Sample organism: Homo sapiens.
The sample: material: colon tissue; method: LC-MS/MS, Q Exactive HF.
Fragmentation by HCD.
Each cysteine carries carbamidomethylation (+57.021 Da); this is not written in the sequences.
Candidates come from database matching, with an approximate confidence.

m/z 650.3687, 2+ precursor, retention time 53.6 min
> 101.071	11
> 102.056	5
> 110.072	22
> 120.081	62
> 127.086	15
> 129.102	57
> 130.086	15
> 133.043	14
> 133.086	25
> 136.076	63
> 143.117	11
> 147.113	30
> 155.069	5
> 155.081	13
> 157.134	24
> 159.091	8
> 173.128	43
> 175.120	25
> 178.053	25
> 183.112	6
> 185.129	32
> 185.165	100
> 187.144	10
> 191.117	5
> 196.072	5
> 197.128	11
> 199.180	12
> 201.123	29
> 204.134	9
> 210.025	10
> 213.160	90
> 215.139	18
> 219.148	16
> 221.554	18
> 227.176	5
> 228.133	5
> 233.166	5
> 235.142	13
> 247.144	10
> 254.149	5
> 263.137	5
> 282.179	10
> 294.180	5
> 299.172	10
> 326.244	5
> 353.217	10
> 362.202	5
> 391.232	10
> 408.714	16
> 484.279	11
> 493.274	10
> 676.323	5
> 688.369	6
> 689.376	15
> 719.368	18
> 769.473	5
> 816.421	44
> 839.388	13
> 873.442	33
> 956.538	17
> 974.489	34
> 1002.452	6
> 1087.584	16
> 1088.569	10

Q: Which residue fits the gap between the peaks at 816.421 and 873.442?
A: Gap: 57.021 | Match: glycine (G) | Residue mass: 57.021

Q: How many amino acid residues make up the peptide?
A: It contains 12 residues.

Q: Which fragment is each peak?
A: 147.113 is y1+ | 294.180 is y2+ | 493.274 is y4+ | 719.368 is y6+ | 816.421 is y7+ | 408.714 is y7++ | 873.442 is y8+ | 974.489 is y9+ | 1087.584 is y10+ | 213.160 is b2+ | 326.244 is b3+ | 129.102 is y1-H2O+ | 130.086 is y1-NH3+ | 185.165 is a2+ | 101.071 is immonium Q | 102.056 is immonium E | 120.081 is immonium F

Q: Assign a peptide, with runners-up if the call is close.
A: VIITGPPEAQFK - 99%

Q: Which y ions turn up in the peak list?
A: y1, y2, y4, y6, y7, y8, y9 and y10.